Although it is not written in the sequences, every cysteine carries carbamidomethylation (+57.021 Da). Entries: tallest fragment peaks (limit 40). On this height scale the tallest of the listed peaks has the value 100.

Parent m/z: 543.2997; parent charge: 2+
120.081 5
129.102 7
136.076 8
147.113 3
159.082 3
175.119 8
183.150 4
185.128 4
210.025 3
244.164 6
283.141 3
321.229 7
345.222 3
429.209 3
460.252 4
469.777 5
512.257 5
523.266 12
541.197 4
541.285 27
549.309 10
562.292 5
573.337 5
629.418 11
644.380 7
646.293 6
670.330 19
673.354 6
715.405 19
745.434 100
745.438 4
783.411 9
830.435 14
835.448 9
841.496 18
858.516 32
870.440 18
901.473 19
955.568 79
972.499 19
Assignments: 175.119 -> y1+ | 185.128 -> b2+ | 345.222 -> y3+ | 460.252 -> y4+ | 573.337 -> y5+ | 644.380 -> y6+ | 715.405 -> y7+ | 830.435 -> y8+ | 901.473 -> y9+ | 972.499 -> y10+
Candidates, best first: {"IAADAALDAVR": "99%"}
Modifications: none
Elemental formula: C46H80N14O16
Matched intensity: 19%
Bond coverage: 9 of 10
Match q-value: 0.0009
Species: Chlamydomonas reinhardtii
Measured neutral mass: 1084.585 Da

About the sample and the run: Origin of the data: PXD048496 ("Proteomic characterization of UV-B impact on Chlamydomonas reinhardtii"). The analysed material came from Chlamydomonas reinhardtii. The protein sample was treated with trypsin for digestion. Recorded on Q Exactive HF.